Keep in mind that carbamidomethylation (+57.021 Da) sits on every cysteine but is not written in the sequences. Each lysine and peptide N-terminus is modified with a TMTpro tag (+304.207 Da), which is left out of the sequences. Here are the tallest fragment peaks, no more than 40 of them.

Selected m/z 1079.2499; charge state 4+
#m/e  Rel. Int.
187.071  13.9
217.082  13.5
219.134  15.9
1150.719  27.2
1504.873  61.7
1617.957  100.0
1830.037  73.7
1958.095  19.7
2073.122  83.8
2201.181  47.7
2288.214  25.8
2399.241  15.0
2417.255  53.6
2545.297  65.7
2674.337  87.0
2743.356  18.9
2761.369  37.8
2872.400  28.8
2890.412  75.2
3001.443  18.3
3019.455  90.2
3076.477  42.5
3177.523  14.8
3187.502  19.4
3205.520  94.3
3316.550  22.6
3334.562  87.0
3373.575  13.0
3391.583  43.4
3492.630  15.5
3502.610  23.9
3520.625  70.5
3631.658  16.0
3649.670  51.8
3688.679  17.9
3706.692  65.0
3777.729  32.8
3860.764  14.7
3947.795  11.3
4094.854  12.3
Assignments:
219.134 → y2 +VT
1150.719 → b4
1504.873 → b7 +PQE
1617.957 → b8 +L
1830.037 → b10 +PD
1958.095 → b11 +Q
2073.122 → b12 +D
2201.181 → b13 +Q
2288.214 → b14 +S
2417.255 → b15 +E
2399.241 → b15-H2O
Possible identities:
1. RQEKPQELPDQDQSEEESEEGEEGEEGATSEVT | fairly confident
Modifications: only the fixed ones
Molecular formula: C163[13C]14H279N43[15N]4O77
Calculated monoisotopic mass: 4312.9712 Da
Precursor error: -0.2 ppm
Intensity explained: 32%
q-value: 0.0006
Measured neutral mass: 4312.970 Da
Specificity: one end was not made by the enzyme
Order taken from the database: R1-K4, P5-E7, P9-D10, E16-E31, V32-T33

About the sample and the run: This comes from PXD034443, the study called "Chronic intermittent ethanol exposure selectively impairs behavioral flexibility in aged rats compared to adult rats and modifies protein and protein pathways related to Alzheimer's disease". Sampled organism(s): Rattus norvegicus. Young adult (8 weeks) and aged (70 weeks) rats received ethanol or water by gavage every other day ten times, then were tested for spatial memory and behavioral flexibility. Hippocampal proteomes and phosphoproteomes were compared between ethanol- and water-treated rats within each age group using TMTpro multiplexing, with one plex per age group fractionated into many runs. Sample details: material: hippocampus; time: young adult (8 weeks old at start); tmt mix: ethanol gavage and water gavage rats; fraction: 5. Protease for the digest: trypsin. Which instrument? Q Exactive HF.